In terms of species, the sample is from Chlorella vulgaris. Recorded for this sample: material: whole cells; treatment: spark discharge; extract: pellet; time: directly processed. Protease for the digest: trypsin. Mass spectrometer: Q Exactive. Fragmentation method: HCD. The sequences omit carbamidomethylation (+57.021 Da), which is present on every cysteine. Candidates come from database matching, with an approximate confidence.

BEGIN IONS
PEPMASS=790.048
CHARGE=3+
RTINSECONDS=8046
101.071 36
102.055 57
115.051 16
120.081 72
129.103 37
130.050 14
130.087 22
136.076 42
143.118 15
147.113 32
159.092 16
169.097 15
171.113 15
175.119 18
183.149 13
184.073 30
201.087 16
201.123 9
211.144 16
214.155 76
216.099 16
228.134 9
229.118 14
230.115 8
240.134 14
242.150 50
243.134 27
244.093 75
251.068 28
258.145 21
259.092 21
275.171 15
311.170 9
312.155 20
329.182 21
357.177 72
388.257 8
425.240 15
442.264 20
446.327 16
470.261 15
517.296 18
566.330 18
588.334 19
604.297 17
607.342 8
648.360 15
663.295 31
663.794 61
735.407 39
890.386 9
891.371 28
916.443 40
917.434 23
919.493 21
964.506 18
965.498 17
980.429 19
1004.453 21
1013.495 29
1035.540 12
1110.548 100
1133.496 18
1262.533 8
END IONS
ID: LPTYEGN[+0.9840]DIEEAATQFAELQK (probable, 90%)
Modified residues: deamidation on N7
Formula: C104H158N24O39
Calculated mass: 2367.1118 Da
Explained intensity: 35%
Bond coverage: 14 of 20
Measured neutral mass: 2367.122 Da
Fragment assignments:
- y1, 147.113
- y2, 275.171
- y3, 388.257
- y4, 517.296
- y5, 588.334
- y6, 735.407
- y8, 964.506
- y9, 1035.540
- b2, 211.144
- b5, 604.297
- b8, 891.371
- b9, 1004.453
- b10, 1133.496
- b11, 1262.533
- y1-H2O, 129.103
- y1-NH3, 130.087
- y2-NH3, 258.145
- a2, 183.149
- imm Q, 101.071
- imm E, 102.055
- imm F, 120.081
- imm Y, 136.076